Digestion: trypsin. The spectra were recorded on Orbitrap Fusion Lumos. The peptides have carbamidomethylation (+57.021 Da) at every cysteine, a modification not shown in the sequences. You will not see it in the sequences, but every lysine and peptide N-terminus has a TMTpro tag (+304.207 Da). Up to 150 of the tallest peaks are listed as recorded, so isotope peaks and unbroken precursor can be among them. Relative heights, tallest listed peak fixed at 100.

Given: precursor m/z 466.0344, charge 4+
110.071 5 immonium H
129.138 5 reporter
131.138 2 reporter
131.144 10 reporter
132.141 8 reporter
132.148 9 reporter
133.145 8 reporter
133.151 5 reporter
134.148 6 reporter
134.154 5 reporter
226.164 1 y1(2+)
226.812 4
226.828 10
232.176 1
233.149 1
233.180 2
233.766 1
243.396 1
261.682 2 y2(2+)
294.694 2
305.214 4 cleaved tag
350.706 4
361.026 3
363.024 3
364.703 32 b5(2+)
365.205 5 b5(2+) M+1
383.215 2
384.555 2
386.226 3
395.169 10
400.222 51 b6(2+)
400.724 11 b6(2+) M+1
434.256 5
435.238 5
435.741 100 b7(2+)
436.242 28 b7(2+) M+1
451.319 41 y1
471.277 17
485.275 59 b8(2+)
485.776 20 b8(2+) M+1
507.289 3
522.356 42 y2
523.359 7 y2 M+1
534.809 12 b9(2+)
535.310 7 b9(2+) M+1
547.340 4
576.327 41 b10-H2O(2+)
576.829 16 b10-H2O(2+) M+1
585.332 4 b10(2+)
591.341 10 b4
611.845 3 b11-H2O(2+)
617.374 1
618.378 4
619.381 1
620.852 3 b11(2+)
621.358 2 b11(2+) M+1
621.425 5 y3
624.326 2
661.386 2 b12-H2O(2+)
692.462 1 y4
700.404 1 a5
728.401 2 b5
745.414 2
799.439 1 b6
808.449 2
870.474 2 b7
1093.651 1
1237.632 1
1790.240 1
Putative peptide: TGGAHAAVVTAVAK
Confidence: 0.99
Formula: C70[13C]14H143N19[15N]4O23; Share of listed intensity explained: 86%; Bond coverage: 10 of 13; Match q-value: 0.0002; Precursor neutral mass: 1860.108 Da